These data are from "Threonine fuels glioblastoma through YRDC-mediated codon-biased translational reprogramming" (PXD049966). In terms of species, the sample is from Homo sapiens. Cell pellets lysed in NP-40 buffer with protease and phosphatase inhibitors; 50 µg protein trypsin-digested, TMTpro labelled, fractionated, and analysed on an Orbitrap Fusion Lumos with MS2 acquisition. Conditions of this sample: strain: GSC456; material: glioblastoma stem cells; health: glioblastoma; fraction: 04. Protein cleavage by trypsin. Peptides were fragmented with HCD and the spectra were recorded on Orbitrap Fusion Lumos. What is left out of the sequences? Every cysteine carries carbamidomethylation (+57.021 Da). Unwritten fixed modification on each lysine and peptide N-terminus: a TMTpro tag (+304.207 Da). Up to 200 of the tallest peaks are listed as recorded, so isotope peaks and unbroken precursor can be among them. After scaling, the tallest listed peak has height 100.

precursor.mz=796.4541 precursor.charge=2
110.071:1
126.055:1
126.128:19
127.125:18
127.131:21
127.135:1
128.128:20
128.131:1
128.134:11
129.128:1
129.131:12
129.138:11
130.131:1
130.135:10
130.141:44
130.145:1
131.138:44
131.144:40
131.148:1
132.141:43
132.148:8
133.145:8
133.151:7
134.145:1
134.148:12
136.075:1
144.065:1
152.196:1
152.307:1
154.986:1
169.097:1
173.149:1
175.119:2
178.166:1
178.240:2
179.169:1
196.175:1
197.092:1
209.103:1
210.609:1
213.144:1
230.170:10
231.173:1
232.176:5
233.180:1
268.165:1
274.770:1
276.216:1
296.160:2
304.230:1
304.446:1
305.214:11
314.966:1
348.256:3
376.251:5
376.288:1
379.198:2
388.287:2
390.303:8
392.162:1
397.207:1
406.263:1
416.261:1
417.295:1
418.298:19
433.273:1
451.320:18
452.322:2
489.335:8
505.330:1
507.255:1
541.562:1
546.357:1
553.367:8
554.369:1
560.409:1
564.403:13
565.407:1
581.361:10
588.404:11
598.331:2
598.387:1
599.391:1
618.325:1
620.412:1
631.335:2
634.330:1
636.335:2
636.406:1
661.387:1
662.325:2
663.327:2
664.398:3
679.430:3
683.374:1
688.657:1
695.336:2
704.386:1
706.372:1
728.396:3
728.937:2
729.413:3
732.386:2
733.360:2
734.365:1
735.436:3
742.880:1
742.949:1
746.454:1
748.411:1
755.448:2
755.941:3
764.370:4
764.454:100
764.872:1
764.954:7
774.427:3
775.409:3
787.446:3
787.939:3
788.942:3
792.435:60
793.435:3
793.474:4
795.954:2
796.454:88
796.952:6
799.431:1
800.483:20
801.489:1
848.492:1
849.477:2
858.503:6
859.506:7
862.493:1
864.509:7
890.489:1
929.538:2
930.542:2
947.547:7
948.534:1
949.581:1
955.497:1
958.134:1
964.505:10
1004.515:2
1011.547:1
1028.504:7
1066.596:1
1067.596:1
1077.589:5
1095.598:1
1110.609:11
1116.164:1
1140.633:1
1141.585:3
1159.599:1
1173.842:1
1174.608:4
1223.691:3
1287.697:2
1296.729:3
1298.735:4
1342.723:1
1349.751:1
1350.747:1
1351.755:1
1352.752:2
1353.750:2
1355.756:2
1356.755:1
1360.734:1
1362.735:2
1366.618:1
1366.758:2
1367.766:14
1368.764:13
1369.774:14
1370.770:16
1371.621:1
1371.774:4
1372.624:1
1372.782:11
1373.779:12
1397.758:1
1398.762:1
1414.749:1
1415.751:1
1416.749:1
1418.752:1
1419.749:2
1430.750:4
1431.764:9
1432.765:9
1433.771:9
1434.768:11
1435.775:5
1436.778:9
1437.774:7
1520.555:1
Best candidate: LYM(ox)ANDLK
Conf.: very high
Calculated mass: 1590.8937 Da | Error: -0.0 ppm | Backbone bonds with an ion: 7 of 7 | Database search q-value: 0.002 | Neutral mass: 1590.894 Da | Order not shown by the fragments: none
Identified fragments:
tag reporter	126.13
tag reporter	127.13
tag reporter	127.13
tag reporter	127.14
tag reporter	128.13
tag reporter	128.13
tag reporter	128.13
tag reporter	129.13
tag reporter	129.13
tag reporter	129.14
tag reporter	130.13
tag reporter	130.14
tag reporter	130.14
tag reporter	130.15
tag reporter	131.14
tag reporter	131.14
tag reporter	131.15
tag reporter	132.14
tag reporter	132.15
tag reporter	133.15
tag reporter	133.15
tag reporter	134.15
tag reporter	134.15
Y immonium	136.08
tag ion	305.21
a1	390.30
b1	418.30
y1	451.32
y1 M+1	452.32
a2	553.37
a2 M+1	554.37
y2	564.40
y2 M+1	565.41
b2	581.36
b3-64	664.40
y3	679.43
b3	728.40
b4-64	735.44
parent-64^2	764.45
parent-64^2 M+1	764.95
parent-18^2	787.45
parent-17^2	787.94
y4	793.47
parent^2	796.45
parent^2 M+1	796.95
b4	799.43
b5-64	849.48
y5	864.51
y6-64	947.55
b6-64	964.51
y6	1011.55
b6	1028.50
b7-64	1077.59
y7-64	1110.61
b7	1141.59
y7	1174.61